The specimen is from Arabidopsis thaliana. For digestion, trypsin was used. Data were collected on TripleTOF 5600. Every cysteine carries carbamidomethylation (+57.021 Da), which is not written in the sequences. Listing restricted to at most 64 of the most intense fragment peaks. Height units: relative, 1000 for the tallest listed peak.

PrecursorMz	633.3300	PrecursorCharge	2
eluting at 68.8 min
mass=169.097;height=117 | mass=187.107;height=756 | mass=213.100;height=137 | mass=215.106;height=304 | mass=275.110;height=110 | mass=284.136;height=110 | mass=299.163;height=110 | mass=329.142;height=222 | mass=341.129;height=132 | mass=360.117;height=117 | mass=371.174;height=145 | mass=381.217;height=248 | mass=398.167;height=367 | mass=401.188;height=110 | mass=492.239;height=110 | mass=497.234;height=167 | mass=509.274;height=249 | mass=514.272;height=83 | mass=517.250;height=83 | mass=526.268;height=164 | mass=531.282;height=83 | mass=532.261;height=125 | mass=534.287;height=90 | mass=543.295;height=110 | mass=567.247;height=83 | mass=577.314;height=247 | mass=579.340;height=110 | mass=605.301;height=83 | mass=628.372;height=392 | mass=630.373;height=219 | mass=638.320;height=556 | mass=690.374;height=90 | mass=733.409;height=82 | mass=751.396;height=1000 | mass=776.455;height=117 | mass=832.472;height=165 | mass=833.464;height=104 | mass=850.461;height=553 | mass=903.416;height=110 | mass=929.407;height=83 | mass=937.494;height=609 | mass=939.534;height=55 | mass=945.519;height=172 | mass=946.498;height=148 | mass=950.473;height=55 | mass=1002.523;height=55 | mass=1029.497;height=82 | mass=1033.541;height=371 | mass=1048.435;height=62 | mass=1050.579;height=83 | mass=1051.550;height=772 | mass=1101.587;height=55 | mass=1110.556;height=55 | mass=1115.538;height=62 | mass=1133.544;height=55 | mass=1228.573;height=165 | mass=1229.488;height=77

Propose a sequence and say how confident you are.
DVNSVLEQYAK
Estimated probability: 99%
Competing matches: none close

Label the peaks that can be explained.
751.396 = y6 | 1051.550 = y9 | 187.107 = a2 | 937.494 = y8 | 638.320 = y5 | 850.461 = y7 | 1033.541 = y9-H2O | 398.167 = b4-H2O | 215.106 = b2 | 509.274 = y4 | 381.217 = y3 | 329.142 = b3 | 497.234 = b5-H2O | 832.472 = y7-H2O | 526.268 = y9^2+ | 492.239 = y4-NH3

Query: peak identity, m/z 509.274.
m/z 509.274 is assigned as y4, that is, the last 4 residues (QYAK), charge 1+.